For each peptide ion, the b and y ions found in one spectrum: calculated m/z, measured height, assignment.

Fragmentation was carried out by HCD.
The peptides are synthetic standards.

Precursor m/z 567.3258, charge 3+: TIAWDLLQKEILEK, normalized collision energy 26
147.113, 17 "y1"
215.139, 126 "b2"
276.155, 16 "y2"
286.176, 14 "b3"
389.239, 13 "y3"
444.263, 3 "y7(2+)"
472.255, 4 "b4"
500.806, 4 "y8(2+)"
502.324, 7 "y4"
557.348, 26 "y9(2+)"
614.861, 47 "y10(2+)"
631.366, 9 "y5"
707.901, 132 "y11(2+)"
743.419, 1000 "y12(2+)"
759.461, 16 "y6"
799.961, 31 "y13(2+)"
887.520, 21 "y7"
1000.604, 19 "y8"
1113.688, 9 "y9"
1228.715, 12 "y10"

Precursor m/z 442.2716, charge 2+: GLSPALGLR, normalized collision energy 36
171.113, 575 "b2"
175.119, 285 "y1"
229.658, 6 "y4(2+)"
258.145, 93 "b3"
288.203, 36 "y2"
313.703, 401 "y6(2+)"
345.224, 423 "y3"
357.219, 7 "y7(2+)"
426.235, 21 "b5"
458.309, 754 "y4"
529.346, 1000 "y5"
539.319, 49 "b6"
626.398, 896 "y6"
713.430, 426 "y7"

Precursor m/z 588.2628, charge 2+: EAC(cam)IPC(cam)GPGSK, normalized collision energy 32
147.113, 18 "y1"
201.087, 31 "b2"
234.145, 14 "y2"
291.166, 28 "y3"
351.666, 90 "y7(2+)"
361.118, 230 "b3"
388.219, 56 "y4"
408.208, 7 "y8(2+)"
445.241, 110 "y5"
474.202, 9 "b4"
488.223, 4 "y9(2+)"
571.254, 3 "b5"
605.271, 56 "y6"
702.324, 1000 "y7"
815.408, 88 "y8"
975.439, 41 "y9"
1046.476, 4 "y10"

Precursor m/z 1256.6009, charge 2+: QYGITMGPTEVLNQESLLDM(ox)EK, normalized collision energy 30
147.113, 55 "y1"
292.129, 566 "b2"
349.151, 1000 "b3"
423.191, 576 "y3"
462.235, 367 "b4"
538.218, 841 "y4"
651.302, 449 "y5"
694.323, 102 "b6"
751.344, 127 "b7"
764.386, 242 "y6"
851.418, 602 "y7"
980.461, 364 "y8"
1108.519, 255 "y9"
1222.562, 359 "y10"
1335.646, 410 "y11"
1434.714, 99 "y12"

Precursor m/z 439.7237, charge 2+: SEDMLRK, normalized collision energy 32
147.113, 74 "y1"
217.082, 336 "b2"
274.173, 54 "y4(2+)"
303.214, 74 "y2"
331.686, 110 "y5(2+)"
332.109, 176 "b3"
396.208, 84 "y6(2+)"
416.298, 188 "y3"
463.149, 7 "b4"
547.338, 343 "y4"
662.365, 1000 "y5"
732.334, 24 "b6"
791.408, 94 "y6"

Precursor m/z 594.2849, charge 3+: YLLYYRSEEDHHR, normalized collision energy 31
175.119, 65 "y1"
225.122, 13 "y3(2+)"
277.155, 180 "b2"
282.635, 3 "y4(2+)"
312.178, 17 "y2"
390.239, 18 "b3"
449.237, 170 "y3"
533.245, 16 "y8(2+)"
553.302, 3 "b4"
564.264, 21 "y4"
614.776, 102 "y9(2+)"
693.306, 12 "y5"
696.308, 358 "y10(2+)"
735.338, 15 "b11(2+)"
752.850, 1000 "y11(2+)"
803.868, 3 "b12(2+)"
809.392, 215 "y12(2+)"
909.381, 15 "y7"
1088.541, 3 "b8"
1332.611, 8 "b10"

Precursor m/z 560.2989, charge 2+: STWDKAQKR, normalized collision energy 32
175.119, 1000 "y1"
189.087, 157 "b2"
373.219, 92 "y6(2+)"
466.259, 518 "y7(2+)"
502.310, 479 "y4"
516.783, 113 "y8(2+)"
630.405, 554 "y5"
745.432, 740 "y6"
931.511, 479 "y7"
945.479, 295 "b8"

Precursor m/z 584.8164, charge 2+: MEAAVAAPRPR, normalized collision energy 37
175.119, 375 "y1"
261.090, 800 "b2"
332.127, 1000 "b3"
403.165, 372 "b4"
454.775, 375 "y9(2+)"
525.326, 307 "y4"
667.400, 657 "y6"
908.542, 409 "y9"

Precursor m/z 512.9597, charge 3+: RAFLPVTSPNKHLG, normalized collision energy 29
189.123, 106 "y2"
228.146, 9 "b2"
244.653, 22 "b4(2+)"
293.179, 382 "b5(2+)"
326.182, 89 "y3"
333.190, 213 "y6(2+)"
342.713, 32 "b6(2+)"
375.214, 82 "b3"
376.706, 131 "y7(2+)"
393.237, 72 "b7(2+)"
427.230, 123 "y8(2+)"
454.277, 26 "y4"
488.298, 1000 "b4"
525.291, 62 "y10(2+)"
568.320, 32 "y5"
665.373, 335 "y6"
674.878, 139 "b12(2+)"
684.419, 315 "b6"
752.405, 159 "y7"
785.467, 78 "b7"
853.453, 239 "y8"
872.499, 65 "b8"
952.521, 29 "y9"
1049.574, 19 "y10"
1211.690, 28 "b11"

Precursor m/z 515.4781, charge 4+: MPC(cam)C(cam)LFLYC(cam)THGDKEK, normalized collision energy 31
147.113, 235 "y1"
276.155, 26 "y2"
389.131, 47 "b3"
404.250, 99 "y3"
407.706, 47 "y7(2+)"
487.722, 368 "y8(2+)"
549.162, 505 "b4"
569.253, 1000 "y9(2+)"
576.299, 183 "y5"
625.795, 897 "y10(2+)"
662.246, 552 "b5"
699.330, 303 "y11(2+)"
713.358, 154 "y6"
809.314, 211 "b6"
814.405, 194 "y7"
974.436, 176 "y8"
1137.499, 47 "y9"

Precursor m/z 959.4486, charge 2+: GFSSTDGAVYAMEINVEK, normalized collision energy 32
147.113, 317 "y1"
205.097, 402 "b2"
276.155, 122 "y2"
292.129, 218 "b3"
375.224, 188 "y3"
379.161, 83 "b4"
489.267, 780 "y4"
602.351, 381 "y5"
731.393, 318 "y6"
862.434, 455 "y7"
933.471, 563 "y8"
1096.534, 1000 "y9"
1195.603, 486 "y10"
1266.640, 119 "y11"
1323.661, 296 "y12"
1438.688, 245 "y13"
1539.736, 132 "y14"